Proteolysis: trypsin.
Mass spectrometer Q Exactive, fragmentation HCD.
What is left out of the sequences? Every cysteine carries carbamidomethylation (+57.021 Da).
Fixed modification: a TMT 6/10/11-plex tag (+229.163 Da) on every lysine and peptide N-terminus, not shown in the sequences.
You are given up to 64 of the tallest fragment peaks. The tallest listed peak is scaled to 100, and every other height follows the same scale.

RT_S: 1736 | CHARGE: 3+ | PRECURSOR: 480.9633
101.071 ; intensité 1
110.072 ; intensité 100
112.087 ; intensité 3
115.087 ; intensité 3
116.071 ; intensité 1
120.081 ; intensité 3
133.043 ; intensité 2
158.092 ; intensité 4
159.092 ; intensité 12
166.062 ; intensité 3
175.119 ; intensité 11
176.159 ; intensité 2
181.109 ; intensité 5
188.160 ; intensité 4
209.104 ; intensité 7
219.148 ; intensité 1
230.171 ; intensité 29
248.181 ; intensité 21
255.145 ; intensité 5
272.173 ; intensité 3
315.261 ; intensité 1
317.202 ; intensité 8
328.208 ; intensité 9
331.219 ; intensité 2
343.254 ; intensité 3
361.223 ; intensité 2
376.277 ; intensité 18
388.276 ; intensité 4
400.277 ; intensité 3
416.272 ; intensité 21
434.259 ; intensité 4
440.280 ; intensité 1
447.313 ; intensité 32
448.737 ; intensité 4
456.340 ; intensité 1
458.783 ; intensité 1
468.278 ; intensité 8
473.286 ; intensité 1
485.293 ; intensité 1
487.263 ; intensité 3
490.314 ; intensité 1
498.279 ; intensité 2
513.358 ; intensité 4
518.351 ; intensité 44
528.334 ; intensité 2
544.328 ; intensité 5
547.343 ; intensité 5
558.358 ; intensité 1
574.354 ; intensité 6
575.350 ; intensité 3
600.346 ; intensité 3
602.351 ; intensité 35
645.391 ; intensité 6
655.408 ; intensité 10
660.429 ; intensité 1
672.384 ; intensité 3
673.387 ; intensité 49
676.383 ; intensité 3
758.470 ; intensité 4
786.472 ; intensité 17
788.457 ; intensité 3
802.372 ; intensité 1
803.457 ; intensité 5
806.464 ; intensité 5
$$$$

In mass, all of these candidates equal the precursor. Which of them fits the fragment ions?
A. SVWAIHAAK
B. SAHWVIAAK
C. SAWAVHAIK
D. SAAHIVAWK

Candidate A: SVWAIHAAK.

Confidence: 99%
Matched peaks: y1 = 376.277; y2 = 447.313; y3 = 518.351; y4 = 655.408; y4++ = 328.208; b1 = 317.202; b2 = 416.272; b3 = 602.351; b4 = 673.387; b5 = 786.472; a2 = 388.276; a3 = 574.354; a4 = 645.391; int. HA-CO = 181.109; int. HA = 209.104; imm(H) = 110.072; imm(W) = 159.092; cleaved tag = 230.171